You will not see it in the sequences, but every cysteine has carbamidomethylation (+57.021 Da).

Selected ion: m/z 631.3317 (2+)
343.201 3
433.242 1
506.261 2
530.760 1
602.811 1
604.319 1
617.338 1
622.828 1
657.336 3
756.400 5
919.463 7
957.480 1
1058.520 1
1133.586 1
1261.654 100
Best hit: GAK(+86.04)YVSHGATGK
Reliability: 0.90
Formula: C55H88N16O18
Mass error: +2.1 ppm
Intensity explained: 97%
Cleavages seen: 8 of 11
Source protein: Argininosuccinate synthase (Ass1, P16460)
Taxon: Mus musculus
Observed mass: 1260.649 Da
Peptide ends: one end was not made by the enzyme
Order taken from the database: S6-H7, G8-A9, G11-K12
Assigned peaks: b3 at 343.201; y5 at 433.242; b4 at 506.261; y11 2+ at 602.811; parent-NH3 2+ at 622.828; y7 at 657.336; y8 at 756.400; y9 at 919.463; b9 at 957.480; b10 at 1058.520; y10 at 1133.586; parent at 1261.654

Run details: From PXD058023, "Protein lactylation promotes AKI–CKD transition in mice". In terms of species, the sample is from Mus musculus. Sample conditions: material: kidney. Digestion was done with trypsin. These spectra were measured on timsTOF Pro. Fragment m/z values are singly charged equivalents where a charge could be assigned, and as recorded otherwise.